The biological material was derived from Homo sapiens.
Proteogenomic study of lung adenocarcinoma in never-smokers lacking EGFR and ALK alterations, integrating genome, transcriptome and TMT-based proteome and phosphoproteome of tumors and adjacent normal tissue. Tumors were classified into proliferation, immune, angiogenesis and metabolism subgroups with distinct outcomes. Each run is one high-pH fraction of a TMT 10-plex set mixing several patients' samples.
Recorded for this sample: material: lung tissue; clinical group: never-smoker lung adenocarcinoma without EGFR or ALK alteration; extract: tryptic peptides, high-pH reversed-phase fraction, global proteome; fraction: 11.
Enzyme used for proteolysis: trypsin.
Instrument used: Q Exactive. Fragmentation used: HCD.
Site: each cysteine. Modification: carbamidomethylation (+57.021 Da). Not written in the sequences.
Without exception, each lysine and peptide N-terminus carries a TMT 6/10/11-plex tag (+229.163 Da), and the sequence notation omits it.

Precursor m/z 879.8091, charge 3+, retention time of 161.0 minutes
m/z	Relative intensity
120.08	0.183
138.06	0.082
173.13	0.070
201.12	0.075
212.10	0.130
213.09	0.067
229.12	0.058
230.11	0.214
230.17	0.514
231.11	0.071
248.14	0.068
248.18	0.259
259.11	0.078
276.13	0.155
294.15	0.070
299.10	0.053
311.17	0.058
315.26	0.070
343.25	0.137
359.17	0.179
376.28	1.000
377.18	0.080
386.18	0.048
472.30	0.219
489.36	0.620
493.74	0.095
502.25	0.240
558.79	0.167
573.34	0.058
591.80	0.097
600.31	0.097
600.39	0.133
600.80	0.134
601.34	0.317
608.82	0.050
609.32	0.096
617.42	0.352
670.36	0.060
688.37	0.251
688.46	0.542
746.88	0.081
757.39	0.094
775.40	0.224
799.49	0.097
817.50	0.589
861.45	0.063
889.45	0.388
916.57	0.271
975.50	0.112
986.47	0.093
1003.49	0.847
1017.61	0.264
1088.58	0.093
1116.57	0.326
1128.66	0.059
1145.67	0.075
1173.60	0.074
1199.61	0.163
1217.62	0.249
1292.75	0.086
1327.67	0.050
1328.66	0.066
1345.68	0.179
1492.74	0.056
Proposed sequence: LEESSNNLTQFQTVEAQLK
Reliability: 99%
Runners-up: -
PTMs: only the fixed ones; Precursor mass error: -0.3 ppm; Explained intensity: 84%; Cleavages seen: 18 of 18; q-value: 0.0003; Source protein: Dystonin (DST, Q03001); Species: Homo sapiens; Observed mass: 2636.405 Da; Residues the ladder does not order: none
Interpreted peaks:
- 120.08: imm. F
- 173.13: internal TV-CO
- 201.12: internal TV
- 212.10: internal TQ-H2O
- 229.12: internal VE
- 230.11: internal TQ
- 230.17: whole tag
- 248.14: internal QF-CO
- 276.13: internal QF
- 315.26: a1
- 343.25: b1
- 359.17: internal TQF-H2O
- 376.28: y1
- 377.18: internal TQF
- 472.30: b2
- 489.36: y2
- 573.34: y8^2
- 600.39: y3-NH3
- 601.34: b3
- 617.42: y3
- 670.36: b4-H2O
- 688.37: b4
- 688.46: y4
- 757.39: b5-H2O
- 775.40: b5
- 799.49: y5-H2O
- 817.50: y5
- 861.45: a6
- 889.45: b6
- 916.57: y6
- 975.50: a7
- 986.47: b7-NH3
- 1003.49: b7
- 1017.61: y7
- 1088.58: a8
- 1116.57: b8
- 1128.66: y8-NH3
- 1145.67: y8
- 1199.61: b9-H2O
- 1217.62: b9
- 1292.75: y9
- 1327.67: b10-H2O
- 1328.66: b10-NH3
- 1345.68: b10
- 1492.74: b11